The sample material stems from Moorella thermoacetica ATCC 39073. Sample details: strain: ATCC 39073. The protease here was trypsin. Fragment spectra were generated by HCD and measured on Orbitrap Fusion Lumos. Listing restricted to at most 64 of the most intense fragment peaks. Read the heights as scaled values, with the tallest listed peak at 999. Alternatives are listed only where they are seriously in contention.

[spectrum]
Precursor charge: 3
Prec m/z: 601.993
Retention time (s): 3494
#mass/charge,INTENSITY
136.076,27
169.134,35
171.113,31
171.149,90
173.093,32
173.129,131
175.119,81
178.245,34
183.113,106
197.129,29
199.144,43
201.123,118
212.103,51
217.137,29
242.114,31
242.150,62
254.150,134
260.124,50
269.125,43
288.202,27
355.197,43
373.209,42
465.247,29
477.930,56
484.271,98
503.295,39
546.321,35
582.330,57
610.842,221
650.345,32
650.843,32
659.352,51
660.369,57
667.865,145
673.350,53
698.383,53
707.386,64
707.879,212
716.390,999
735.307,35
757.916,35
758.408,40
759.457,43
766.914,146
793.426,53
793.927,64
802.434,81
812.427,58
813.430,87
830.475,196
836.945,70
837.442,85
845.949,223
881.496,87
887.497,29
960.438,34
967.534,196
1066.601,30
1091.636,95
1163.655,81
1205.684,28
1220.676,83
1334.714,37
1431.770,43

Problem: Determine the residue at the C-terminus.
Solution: The residue is arginine (R).

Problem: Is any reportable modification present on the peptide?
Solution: The answer is no.

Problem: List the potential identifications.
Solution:
1) ISATPNGPVHLDVNLTR (confidence 99%)

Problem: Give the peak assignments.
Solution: int. PV-CO = 169.134; int. AT = 173.093; a2 = 173.129; y1 = 175.119; b2-H2O = 183.113; int. PV = 197.129; b2 = 201.123; int. PN = 212.103; int. SAT-H2O = 242.114; b3-H2O = 254.150; int. SAT = 260.124; int. PNG = 269.125; b4-H2O = 355.197; b4 = 373.209; int. VHLD = 465.247; y8²⁺ = 484.271; y4 = 503.295; y10²⁺ = 582.330; y11²⁺ = 610.842; y12-NH3²⁺ = 659.352; y12²⁺ = 667.865; y13-H2O²⁺ = 707.386; y13-NH3²⁺ = 707.879; y13²⁺ = 716.390; y14-H2O²⁺ = 757.916; y14-NH3²⁺ = 758.408; y14²⁺ = 766.914; y15-H2O²⁺ = 793.426; y15-NH3²⁺ = 793.927; y15²⁺ = 802.434; y7 = 830.475; y16-H2O²⁺ = 836.945; b9 = 837.442; y16²⁺ = 845.949; y8 = 967.534; y9 = 1066.601; y10 = 1163.655; y11 = 1220.676; y12 = 1334.714; y13 = 1431.770

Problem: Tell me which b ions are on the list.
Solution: b2, b4 and b9.

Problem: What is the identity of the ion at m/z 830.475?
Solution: You are looking at y7 at m/z 830.475, which corresponds to the last 7 residues (LDVNLTR), charge 1+.

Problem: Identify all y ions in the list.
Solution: y1, y4, y7, y8, y9, y10, y11, y12, y13, y14, y15 and y16.

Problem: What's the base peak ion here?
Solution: m/z 716.390 corresponds to y13²⁺, i.e. the last 13 residues (PNGPVHLDVNLTR), charge 2+.